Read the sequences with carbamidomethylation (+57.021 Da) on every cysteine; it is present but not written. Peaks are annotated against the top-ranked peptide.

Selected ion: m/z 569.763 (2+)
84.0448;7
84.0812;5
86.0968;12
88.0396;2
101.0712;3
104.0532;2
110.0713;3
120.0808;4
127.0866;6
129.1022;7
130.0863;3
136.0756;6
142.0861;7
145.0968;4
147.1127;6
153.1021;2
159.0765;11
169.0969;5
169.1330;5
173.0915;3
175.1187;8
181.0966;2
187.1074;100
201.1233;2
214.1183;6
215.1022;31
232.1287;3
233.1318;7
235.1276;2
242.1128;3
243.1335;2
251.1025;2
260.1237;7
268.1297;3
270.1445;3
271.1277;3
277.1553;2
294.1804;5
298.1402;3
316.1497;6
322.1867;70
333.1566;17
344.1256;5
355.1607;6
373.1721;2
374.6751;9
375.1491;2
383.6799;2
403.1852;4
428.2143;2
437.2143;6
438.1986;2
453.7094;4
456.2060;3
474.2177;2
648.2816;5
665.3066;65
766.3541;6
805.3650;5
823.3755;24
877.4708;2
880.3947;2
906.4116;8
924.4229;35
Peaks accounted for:
  175.12 y(1) +R
  322.19 y(2) +F
  437.21 y(3) +D
  665.31 y(5) +PM
  333.16 y(5)(2+)
  766.35 y(6) +T
  383.68 y(6)(2+)
  823.38 y(7) +G
  924.42 y(8) +T
  215.10 b(2) +DV
  316.15 b(3) +T
  373.17 b(4) +G
  474.22 b(5) +T
  648.28 y(5)-NH3
  374.68 y(6)-H2O(2+)
  805.37 y(7)-H2O
  403.19 y(7)-H2O(2+)
  906.41 y(8)-H2O
  453.71 y(8)-H2O(2+)
  298.14 b(3)-H2O
  355.16 b(4)-H2O
  456.21 b(5)-H2O
  88.04 a(1)
  187.11 a(2)
  159.08 internal TG
  201.12 internal VT
  242.11 internal TGT-H2O
  260.12 internal TGT
  344.13 internal PMD
  104.05 imm(M)
  120.08 imm(F)
Candidate peptides:
#1 DVTGTPMDFR: very strong
Monoisotopic mass: 1137.5125 Da | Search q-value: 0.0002 | From protein: Aldose 1-epimerase (PBR_2553, D8DYQ8) | Species: Segatella baroniae | Order not fixed by the main ion series: D1-V2, P6-M7

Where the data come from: Organism of origin: Segatella baroniae B14. Sample conditions: strain: B14; material: cells; medium: M2-B. Enzymatic digestion was performed using trypsin. Spectra were recorded on Q Exactive HF using HCD fragmentation.